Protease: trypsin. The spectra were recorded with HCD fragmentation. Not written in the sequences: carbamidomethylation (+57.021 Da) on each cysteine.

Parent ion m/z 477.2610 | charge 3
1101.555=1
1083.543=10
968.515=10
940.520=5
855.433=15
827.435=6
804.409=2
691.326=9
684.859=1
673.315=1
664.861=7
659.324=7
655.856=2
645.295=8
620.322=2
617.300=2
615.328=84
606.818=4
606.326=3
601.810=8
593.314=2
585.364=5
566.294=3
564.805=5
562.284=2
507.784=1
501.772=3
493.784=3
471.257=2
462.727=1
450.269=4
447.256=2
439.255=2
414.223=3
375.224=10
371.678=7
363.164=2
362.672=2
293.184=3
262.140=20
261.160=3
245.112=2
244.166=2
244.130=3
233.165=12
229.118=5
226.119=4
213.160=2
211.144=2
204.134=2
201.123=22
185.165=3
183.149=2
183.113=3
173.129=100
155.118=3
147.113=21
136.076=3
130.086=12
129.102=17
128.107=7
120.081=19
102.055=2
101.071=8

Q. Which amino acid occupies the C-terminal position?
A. Lysine (K).

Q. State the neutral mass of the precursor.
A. 1428.761 Da [(m/z − 1.00728) × 3].

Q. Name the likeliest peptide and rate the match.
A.
  TVTNDRSAPILDK	99%

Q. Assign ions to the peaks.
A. 129.102 y1-H2O; 130.086 y1-NH3; 147.113 y1; 173.129 a2; 183.113 b2-H2O; 183.149 internal PI-CO; 201.123 b2; 211.144 internal PI; 229.118 internal LD; 244.130 y2-H2O; 245.112 y2-NH3; 262.140 y2; 293.184 y5(2+); 375.224 y3; 439.255 internal PILD; 450.269 y8(2+); 462.727 b9-H2O(2+); 471.257 prec-H2O(3+); 507.784 y9(2+); 564.805 y10(2+); 585.364 y5; 606.326 y11-H2O(2+); 606.818 y11-NH3(2+); 615.328 y11(2+); 655.856 y12-H2O(2+); 664.861 y12(2+)

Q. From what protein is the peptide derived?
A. WAS/WASL-interacting protein family member 1 (WIPF1, O43516), residues 49 to 61.

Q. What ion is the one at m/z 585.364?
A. m/z: 585.364 | Ion: y5 | Description: the last 5 residues (PILDK), charge 1+

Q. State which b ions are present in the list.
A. b2.

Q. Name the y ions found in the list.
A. y1, y2, y3, y5, y8, y9, y10, y11 and y12.